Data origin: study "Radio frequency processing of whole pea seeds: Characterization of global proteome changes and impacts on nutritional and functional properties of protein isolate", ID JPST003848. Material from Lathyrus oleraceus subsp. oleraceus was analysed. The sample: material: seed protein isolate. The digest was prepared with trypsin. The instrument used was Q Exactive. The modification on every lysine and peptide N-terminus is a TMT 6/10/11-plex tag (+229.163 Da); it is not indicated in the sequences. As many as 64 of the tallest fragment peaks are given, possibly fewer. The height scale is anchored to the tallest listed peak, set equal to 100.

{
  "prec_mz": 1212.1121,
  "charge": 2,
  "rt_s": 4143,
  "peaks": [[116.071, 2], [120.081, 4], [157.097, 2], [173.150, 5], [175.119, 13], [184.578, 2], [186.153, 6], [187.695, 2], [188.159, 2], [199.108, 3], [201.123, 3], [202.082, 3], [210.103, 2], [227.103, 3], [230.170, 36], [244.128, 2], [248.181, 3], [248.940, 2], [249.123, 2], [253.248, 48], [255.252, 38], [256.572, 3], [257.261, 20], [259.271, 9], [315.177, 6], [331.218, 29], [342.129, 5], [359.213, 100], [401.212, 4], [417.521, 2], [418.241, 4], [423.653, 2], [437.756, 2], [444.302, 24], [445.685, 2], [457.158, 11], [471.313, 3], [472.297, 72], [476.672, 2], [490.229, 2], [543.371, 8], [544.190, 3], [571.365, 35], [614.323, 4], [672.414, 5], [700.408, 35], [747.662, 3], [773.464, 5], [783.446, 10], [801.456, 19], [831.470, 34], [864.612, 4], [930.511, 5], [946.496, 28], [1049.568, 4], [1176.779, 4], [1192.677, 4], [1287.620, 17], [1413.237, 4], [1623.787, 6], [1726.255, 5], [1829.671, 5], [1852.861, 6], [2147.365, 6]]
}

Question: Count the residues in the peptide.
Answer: A total of 20 residues.

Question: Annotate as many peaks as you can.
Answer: 175.119: y1, 418.241: y4, 831.470: y8, 946.496: y9, 1287.620: y12, 1852.861: y17, 359.213: b1, 472.297: b2, 571.365: b3, 700.408: b4, 801.456: b5, 1049.568: b7, 401.212: y4-NH3, 614.323: y6-NH3, 783.446: b5-H2O, 930.511: b6-H2O, 331.218: a1, 444.302: a2, 543.371: a3, 672.414: a4, 773.464: a5, 157.097: int GV, 199.108: int PE-CO, 201.123: int LS, 202.082: int SN, 227.103: int PE, 244.128: int VSG, 249.123: int TF, 342.129: int PED, 457.158: int PEDD, 120.081: imm F, 230.170: cleaved tag

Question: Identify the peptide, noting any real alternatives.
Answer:
1. EIVETFTSPEDDLSNVSGVR (confidence 99%)

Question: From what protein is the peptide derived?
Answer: Protein FATTY ACID EXPORT 3, chloroplastic (KIW84_033921, A0A9D4XY60, Pisum sativum), residues 169 to 188; it is shared, with other genes numbering 1.

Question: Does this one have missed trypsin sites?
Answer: No missed sites.

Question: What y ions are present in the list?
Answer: y1, y4, y8, y9, y12 and y17.

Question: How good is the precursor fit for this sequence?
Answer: Expected m/z 1212.1106; deviation +1.2 ppm.